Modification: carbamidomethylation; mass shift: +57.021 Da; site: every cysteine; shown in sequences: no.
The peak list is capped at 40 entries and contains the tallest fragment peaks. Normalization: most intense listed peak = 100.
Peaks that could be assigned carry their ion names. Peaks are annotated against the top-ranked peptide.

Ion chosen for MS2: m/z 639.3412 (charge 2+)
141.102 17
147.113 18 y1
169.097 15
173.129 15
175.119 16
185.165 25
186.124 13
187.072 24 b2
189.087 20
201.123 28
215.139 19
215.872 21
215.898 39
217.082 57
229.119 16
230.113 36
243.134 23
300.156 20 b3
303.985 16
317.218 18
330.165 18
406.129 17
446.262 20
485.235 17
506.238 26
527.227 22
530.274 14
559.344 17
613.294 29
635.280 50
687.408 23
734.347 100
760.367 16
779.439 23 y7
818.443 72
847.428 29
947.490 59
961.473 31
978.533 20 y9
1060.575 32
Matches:
1. GEIAQAYADLVK (confidence 90%)
Modifications: none
Formula: C57H92N14O19
Calculated monoisotopic mass: 1276.6663 Da
Error: +1.2 ppm
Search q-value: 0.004
Protein match: Ubiquitin carboxyl-terminal hydrolase (USP11, F6RW79)
Taxon: Bos taurus
Residues whose order the peaks leave open: G1-E2, A4-Q5, A6-V11
Apparently also in the isolation window: TDLEMQIEGLK (2+, m/z 638.83): b2 217.082, y3 317.218, b3 330.165, y4 446.262, y5 559.344, y6 687.408, y7 818.443, y8 947.490, y9 1060.575

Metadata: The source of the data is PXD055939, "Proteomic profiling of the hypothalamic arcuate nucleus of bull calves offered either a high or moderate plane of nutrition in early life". The sample analysed here came from Bos taurus. Recorded for this sample: material: hypothalamic arcuate nucleus. Enzyme: trypsin. Fragmentation was carried out by HCD, with Q Exactive HF as the instrument.